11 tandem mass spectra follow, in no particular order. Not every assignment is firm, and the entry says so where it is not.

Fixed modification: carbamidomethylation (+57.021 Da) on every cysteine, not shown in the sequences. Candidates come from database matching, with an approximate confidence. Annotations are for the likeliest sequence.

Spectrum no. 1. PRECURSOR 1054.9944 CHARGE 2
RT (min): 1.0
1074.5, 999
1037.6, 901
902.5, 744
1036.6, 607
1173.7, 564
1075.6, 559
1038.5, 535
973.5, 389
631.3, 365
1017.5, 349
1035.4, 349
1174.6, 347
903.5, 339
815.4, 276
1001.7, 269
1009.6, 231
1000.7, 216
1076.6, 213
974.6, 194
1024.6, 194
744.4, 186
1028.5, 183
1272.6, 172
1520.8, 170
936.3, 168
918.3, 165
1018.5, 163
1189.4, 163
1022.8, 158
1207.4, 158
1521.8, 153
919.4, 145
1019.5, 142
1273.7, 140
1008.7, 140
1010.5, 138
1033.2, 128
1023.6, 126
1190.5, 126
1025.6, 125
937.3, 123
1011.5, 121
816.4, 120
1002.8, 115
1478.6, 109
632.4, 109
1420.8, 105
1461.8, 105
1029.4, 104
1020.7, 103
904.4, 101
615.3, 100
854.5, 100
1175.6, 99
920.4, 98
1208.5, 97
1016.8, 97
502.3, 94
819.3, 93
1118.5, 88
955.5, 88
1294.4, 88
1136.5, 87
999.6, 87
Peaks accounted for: 902.5 y9; 1173.7 y12; 631.3 y6; 1174.6 y12 iso1; 903.5 y9 iso1; 815.4 y8; 744.4 y7; 1520.8 y15; 936.3 b7; 918.3 b7-18; 1189.4 b10-18; 1207.4 b10; 1521.8 y15 iso1; 937.3 b7 iso1; 816.4 y8 iso1; 1478.6 b13; 632.4 y6 iso1; 1208.5 b10 iso1
Best hit: [Acetyl]-M[Oxidation]RENAEM[Oxidation]ALSSAIGEQVAK (90%)
Precursor error: -6.4 ppm | Share of listed intensity explained: 31% | Bonds covered: 6 of 18 | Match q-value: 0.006

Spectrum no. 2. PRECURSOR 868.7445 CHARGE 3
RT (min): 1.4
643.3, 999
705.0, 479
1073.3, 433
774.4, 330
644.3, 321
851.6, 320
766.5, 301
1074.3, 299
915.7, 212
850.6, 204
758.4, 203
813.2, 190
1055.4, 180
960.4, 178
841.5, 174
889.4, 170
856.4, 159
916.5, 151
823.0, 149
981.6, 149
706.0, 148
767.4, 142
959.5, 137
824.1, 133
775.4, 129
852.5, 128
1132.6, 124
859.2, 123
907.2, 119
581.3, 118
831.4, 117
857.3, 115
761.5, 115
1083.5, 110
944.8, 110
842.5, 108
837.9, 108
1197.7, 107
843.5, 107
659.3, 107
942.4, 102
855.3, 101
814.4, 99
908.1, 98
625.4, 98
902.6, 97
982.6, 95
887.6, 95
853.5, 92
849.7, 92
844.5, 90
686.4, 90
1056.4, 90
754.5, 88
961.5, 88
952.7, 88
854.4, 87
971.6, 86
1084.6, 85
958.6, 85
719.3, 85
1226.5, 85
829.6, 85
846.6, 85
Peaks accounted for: 643.3 y6; 1073.3 y20^2 or b10; 774.4 y7; 644.3 y6 iso1; 766.5 y14^2; 960.4 b9; 823.0 y15^2; 981.6 b18^2; 775.4 y7 iso1; 831.4 b8; 942.4 b9-18; 887.6 y16^2; 961.5 b9 iso1
Best hit: [Acetyl]-TTDVTGTIELPEGVEM[Oxidation]VMPGDNIK (50%); or [Acetyl]-TTDVTGTIELPEGVEMVM[Oxidation]PGDNIK (10%); or other (40%)
Positional isomers that this scan does not fully resolve.

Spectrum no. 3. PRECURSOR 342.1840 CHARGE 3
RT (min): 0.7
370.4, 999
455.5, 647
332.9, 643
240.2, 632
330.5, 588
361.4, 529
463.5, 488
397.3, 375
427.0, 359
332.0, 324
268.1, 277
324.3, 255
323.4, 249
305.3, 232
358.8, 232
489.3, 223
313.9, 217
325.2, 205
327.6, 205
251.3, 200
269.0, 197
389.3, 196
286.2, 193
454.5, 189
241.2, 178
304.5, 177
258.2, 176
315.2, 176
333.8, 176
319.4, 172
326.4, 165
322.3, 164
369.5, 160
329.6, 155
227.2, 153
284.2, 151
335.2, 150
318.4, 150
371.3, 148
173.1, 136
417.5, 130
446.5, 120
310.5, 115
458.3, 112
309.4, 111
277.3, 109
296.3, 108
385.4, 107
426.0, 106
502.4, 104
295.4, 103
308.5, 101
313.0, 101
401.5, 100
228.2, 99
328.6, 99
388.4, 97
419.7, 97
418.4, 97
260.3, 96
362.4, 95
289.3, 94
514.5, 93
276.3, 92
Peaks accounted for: none
Best hit: no confident match

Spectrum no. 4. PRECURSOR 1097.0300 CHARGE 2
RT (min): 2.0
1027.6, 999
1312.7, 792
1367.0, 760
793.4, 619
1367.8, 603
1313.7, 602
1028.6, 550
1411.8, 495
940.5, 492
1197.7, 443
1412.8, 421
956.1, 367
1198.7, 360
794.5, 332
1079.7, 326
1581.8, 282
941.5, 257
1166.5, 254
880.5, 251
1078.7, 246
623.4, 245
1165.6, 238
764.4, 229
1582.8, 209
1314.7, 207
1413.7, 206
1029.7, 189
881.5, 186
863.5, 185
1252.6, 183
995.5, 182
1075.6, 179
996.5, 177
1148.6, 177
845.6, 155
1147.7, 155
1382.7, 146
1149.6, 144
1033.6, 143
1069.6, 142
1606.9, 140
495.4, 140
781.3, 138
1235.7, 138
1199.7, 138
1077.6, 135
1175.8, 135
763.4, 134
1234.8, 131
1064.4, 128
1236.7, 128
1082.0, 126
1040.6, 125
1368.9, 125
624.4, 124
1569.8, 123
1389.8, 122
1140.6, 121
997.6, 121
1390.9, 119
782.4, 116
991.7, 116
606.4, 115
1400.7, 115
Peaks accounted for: 1027.6 y9; 1312.7 y12; 793.4 y7; 1313.7 y12 iso1; 1028.6 y9 iso1; 1411.8 y13; 940.5 y8; 1197.7 y11; 1412.8 y13 iso1; 1198.7 y11 iso1; 794.5 y7 iso1; 1581.8 y15; 941.5 y8 iso1; 880.5 b8; 623.4 y5; 1165.6 b11; 764.4 b7-17; 1582.8 y15 iso1; 863.5 b8-17; 1252.6 b12; 995.5 b9; 1148.6 b11-17; 1147.7 b11-18; 1382.7 b13-17; 1149.6 b11-17 iso1; 495.4 y4; 781.3 b7; 763.4 b7-18; 624.4 y5 iso1; 1569.8 b15; 1140.6 y10
Best hit: NSDFFGLVDGLSFGIQYQGK with an M+1 precursor (90%)
Share of listed intensity explained: 60% | Bonds covered: 10 of 19

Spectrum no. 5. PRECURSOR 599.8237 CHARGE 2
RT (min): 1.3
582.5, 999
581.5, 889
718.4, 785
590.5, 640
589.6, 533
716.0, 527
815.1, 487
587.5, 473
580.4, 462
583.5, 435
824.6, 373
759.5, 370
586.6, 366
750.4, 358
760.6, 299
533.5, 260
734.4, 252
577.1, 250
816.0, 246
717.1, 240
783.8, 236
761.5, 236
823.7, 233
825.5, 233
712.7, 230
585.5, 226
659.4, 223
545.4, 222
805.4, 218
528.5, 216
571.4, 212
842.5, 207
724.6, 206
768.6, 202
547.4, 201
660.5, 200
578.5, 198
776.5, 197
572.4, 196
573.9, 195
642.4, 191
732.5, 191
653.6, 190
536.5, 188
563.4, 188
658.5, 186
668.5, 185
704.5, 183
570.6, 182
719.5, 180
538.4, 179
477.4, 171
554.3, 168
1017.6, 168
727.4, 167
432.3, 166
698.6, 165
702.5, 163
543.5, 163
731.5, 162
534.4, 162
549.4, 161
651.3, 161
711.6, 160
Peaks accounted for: none
Best hit: unassigned

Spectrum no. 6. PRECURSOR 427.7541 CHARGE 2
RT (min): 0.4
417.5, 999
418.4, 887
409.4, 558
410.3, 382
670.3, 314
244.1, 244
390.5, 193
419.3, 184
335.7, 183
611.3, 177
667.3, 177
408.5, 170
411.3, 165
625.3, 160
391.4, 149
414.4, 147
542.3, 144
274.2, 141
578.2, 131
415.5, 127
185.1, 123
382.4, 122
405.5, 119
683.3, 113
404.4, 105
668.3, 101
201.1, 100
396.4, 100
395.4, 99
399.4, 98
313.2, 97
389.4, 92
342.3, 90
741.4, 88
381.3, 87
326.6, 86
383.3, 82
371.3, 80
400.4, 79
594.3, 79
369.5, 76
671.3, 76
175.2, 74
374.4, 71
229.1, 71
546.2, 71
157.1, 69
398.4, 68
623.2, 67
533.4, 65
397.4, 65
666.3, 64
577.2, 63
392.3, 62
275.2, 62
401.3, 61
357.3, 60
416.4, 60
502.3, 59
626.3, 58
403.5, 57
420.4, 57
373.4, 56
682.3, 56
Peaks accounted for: 670.3 y6; 244.1 y2; 335.7 y6^2; 611.3 b6; 414.4 y4; 542.3 y5; 185.1 b2; 313.2 b3; 741.4 y7; 371.3 y7^2; 594.3 b6-17; 671.3 y6 iso1; 157.1 a2; 357.3 y3
Best hit: LAQQGLPK (90%)
Precursor error: -9.9 ppm | Share of listed intensity explained: 21% | Bonds covered: 6 of 7 | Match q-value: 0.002

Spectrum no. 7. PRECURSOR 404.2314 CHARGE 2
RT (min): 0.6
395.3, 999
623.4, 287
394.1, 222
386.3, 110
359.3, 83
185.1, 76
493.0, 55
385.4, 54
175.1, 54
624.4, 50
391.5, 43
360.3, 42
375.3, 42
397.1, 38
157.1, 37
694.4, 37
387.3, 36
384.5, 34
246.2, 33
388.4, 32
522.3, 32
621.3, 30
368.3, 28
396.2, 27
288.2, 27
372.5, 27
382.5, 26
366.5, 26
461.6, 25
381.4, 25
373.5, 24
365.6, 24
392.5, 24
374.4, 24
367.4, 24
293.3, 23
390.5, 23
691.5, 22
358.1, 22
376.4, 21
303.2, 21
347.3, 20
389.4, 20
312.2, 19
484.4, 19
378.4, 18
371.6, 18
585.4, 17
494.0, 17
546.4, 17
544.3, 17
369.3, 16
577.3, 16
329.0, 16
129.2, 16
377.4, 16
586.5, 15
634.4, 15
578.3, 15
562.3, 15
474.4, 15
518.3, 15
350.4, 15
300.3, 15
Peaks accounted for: 395.3 parent-18^2; 623.4 y5; 185.1 b2; 624.4 y5 iso1; 375.3 y3; 157.1 a2; 694.4 y6; 246.2 y2; 522.3 y4
Best hit: LATFEVK (75%); or other (25%)

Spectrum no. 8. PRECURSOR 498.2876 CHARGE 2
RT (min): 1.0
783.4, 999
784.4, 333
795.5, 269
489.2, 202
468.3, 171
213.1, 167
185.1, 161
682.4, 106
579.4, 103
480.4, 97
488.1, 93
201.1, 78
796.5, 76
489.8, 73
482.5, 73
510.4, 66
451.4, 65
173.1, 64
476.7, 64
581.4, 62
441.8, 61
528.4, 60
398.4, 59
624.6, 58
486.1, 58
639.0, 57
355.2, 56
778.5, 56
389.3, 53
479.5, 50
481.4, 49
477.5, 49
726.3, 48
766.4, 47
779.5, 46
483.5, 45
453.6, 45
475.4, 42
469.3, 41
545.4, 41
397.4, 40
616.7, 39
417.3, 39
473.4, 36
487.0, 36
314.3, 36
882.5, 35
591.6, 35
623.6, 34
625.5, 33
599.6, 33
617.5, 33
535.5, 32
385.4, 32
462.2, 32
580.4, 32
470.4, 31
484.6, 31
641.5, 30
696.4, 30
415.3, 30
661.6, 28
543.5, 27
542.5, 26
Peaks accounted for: 783.4 y6; 784.4 y6 iso1; 489.2 parent-18^2; 213.1 b2; 185.1 a2; 579.4 y4; 451.4 y3; 528.4 b5-17; 766.4 y6-17; 545.4 b5; 417.3 b4; 882.5 y7; 580.4 y4 iso1
Best hit: IVGFQYLR (70%); or other (30%)

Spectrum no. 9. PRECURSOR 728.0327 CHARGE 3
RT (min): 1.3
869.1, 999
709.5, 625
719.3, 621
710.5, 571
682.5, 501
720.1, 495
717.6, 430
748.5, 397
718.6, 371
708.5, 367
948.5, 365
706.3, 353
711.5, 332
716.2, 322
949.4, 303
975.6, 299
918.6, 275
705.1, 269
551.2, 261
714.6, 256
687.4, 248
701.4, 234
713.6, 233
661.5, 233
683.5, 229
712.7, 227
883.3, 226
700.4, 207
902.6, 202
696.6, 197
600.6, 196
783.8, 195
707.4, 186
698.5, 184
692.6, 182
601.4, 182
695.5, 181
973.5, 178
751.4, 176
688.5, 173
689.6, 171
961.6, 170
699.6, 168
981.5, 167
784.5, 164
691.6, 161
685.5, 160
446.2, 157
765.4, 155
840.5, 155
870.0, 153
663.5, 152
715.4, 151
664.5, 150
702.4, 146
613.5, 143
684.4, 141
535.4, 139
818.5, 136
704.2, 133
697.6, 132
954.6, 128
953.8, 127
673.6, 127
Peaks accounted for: none
Best hit: no reliable match

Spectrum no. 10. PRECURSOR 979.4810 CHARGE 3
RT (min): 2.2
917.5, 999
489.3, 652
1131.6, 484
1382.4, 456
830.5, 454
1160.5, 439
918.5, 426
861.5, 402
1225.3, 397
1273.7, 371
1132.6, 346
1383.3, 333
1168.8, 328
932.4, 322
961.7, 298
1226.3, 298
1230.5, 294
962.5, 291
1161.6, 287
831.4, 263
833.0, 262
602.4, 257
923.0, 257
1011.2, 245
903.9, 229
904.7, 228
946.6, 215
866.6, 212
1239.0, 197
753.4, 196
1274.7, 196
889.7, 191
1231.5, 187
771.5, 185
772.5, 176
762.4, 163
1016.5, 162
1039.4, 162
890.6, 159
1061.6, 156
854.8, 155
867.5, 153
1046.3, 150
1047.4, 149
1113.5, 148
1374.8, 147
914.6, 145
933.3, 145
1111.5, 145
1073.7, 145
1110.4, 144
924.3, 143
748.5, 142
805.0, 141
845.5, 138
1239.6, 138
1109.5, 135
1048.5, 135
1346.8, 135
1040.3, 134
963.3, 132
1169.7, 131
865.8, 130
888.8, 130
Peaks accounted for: 1160.5 b21^2; 1225.3 b22^2; 866.6 y16^2 or b15^2; 1061.6 y9; 914.6 y8; 1111.5 y20^2; 1110.4 b20^2
Best hit: MTEKPQVDFEEVVKASGM[Oxidation]PVTEAEIR (20%); or M[Oxidation]TEKPQVDFEEVVKASGMPVTEAEIR (15%); or other (65%)
Positional isomers that this scan does not fully resolve.

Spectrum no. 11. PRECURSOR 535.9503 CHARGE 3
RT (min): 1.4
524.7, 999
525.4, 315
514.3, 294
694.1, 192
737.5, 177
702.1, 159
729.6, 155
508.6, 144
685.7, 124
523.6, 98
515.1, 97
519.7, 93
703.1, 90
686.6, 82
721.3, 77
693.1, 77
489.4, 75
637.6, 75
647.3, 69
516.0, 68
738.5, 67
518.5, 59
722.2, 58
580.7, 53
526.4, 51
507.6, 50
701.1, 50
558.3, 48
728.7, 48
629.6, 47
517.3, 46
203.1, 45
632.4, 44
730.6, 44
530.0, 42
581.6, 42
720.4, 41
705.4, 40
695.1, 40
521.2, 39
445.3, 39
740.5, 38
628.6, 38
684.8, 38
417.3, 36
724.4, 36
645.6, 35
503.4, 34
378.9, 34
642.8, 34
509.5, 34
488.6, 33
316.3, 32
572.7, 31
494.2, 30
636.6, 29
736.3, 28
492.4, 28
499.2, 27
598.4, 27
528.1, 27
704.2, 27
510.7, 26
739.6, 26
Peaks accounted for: 702.1 b14^2
Best hit: M[Oxidation]SGSQIRGLGISAQGK (30%); or other (70%)

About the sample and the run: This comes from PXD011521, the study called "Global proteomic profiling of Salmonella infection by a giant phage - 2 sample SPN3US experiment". Peptides were produced with trypsin as the protease. Mass spectrometer: LTQ Orbitrap Velos. Fragments were measured at unit resolution, so match them within 0.5 m/z.